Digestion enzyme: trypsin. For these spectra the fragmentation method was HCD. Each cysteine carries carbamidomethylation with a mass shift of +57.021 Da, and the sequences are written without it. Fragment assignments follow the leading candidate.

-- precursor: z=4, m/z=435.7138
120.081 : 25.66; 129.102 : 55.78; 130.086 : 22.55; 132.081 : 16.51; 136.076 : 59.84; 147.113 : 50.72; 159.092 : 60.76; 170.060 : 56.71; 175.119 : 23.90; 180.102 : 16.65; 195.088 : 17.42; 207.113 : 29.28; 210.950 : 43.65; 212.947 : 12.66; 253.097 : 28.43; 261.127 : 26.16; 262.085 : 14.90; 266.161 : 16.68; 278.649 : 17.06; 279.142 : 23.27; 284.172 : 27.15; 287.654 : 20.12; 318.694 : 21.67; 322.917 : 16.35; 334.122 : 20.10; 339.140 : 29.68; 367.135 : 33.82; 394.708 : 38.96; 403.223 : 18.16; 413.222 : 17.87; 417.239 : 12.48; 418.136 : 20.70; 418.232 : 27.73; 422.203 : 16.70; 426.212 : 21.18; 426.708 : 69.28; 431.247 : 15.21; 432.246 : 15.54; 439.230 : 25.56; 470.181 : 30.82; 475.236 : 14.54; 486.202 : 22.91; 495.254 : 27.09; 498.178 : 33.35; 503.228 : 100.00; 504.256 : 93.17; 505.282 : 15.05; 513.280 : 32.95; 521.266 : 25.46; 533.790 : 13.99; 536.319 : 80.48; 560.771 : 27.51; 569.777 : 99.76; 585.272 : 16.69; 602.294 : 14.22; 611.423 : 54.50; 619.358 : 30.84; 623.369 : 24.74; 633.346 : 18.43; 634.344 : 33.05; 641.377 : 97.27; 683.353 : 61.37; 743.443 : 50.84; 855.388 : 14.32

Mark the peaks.
mz,ion
120.08,imm F
129.10,y1-H2O
130.09,y1-NH3
147.11,y1
261.13,b2
266.16,y2-H2O
284.17,y2
367.14,int(GDGH)
418.23,y7 2+
439.23,b5-CH4SO
475.24,a5
486.20,b5-NH3
495.25,y9-H2O 2+
503.23,b5
504.26,y9 2+
560.77,y10-H2O 2+
569.78,y10 2+
585.27,b6-NH3
602.29,b6
641.38,y5

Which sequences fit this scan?
LM[+15.9949]ANGVMGDGHPLFHK (prob. 99%)

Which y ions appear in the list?
y1, y2, y5, y7, y9 and y10.